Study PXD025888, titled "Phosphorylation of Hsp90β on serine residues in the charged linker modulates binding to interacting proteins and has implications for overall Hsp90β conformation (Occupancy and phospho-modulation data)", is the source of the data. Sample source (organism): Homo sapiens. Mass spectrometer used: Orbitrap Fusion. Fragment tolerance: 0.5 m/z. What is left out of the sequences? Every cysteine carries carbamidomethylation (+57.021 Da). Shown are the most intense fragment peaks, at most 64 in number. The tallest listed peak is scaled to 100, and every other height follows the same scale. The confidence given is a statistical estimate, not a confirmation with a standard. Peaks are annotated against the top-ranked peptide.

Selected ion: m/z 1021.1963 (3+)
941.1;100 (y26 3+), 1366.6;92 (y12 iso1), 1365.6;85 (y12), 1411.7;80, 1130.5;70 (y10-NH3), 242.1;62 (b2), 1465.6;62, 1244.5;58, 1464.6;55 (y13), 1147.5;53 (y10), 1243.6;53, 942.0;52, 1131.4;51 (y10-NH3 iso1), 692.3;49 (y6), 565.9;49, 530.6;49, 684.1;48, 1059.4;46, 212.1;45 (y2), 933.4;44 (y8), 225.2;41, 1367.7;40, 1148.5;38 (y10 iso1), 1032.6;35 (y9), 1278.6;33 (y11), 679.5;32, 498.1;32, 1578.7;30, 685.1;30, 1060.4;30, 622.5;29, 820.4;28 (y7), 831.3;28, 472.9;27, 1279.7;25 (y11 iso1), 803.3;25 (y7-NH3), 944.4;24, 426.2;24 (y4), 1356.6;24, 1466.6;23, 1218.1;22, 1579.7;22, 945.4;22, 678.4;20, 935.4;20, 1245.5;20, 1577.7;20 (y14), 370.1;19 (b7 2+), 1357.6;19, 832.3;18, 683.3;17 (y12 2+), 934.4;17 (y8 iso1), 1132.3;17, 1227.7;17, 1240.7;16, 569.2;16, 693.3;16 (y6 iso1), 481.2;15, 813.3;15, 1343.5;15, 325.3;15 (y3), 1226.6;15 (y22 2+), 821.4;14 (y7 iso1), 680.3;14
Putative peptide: IQPGSQQADFLDALIVSMDVIQHETIGK[Label:13C(6)15N(2)]
Confidence in the match: 99%
Next best: n/a
Mods: a heavy SILAC label on K28
Share of listed intensity explained: 47%
Backbone bonds with an ion: 15 of 27
Source protein: X-ray repair cross-complementing protein 5 (XRCC5, P13010)
Protein's organism: Homo sapiens
Stretches of unproven order: I1-Q2, P3-Q6, A8-L14, H23-E24, G27-K28